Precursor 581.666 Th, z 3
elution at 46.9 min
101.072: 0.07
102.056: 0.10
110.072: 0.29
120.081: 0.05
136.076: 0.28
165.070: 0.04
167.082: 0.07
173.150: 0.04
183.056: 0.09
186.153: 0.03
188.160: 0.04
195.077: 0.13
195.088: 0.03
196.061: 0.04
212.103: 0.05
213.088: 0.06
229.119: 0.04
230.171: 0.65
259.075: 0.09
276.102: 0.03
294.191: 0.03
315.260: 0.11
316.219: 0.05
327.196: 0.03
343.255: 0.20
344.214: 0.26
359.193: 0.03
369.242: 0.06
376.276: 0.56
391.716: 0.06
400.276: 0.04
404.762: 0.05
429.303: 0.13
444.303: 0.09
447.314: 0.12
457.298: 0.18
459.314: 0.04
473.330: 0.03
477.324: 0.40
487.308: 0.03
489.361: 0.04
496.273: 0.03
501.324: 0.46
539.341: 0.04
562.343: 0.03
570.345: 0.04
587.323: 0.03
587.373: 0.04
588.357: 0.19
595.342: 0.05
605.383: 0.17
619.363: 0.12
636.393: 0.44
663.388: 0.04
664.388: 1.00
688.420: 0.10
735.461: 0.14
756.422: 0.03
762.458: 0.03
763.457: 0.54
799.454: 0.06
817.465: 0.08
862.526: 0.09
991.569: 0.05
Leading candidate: [TMT6plex]-ITGYVVEM[Oxidation]QTK[TMT6plex]
Estimated confidence: confident
Alternative assignments: none
Bond coverage: 10 of 10
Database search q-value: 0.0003
Protein: Titin (Ttn, A2ASS6)
Protein positions: 27116-27126
Taxon: Mus musculus
Observed mass: 1741.976 Da
Order not shown by the fragments: none
What each peak is:
101.072  Imm-Q
102.056  Imm-E
136.076  Imm-Y
229.119  internal-VE
230.171  tag ion
276.102  internal-M[Oxidation]Q
294.191  y3-H2O++
315.260  a1+
343.255  b1+
376.276  y1+
444.303  b2+
459.314  y2-H2O+
473.330  a3+
477.324  y2+
501.324  b3+
587.373  y3-H2O+
588.357  y3-NH3+
605.383  y3+
636.393  a4+
664.388  b4+
688.420  y4-CH4SO+
735.461  a5+
763.457  b5+
817.465  y5-CH4SO+
862.526  b6+
991.569  b7+

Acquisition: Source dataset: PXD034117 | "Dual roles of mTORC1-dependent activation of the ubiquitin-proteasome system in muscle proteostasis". Organism(s): Mus musculus. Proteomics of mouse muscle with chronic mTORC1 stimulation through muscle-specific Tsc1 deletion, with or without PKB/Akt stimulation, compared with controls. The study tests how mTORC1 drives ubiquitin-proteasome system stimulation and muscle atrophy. The sample: material: skeletal muscle. Cleavage enzyme: trypsin. Measured on Q Exactive HF.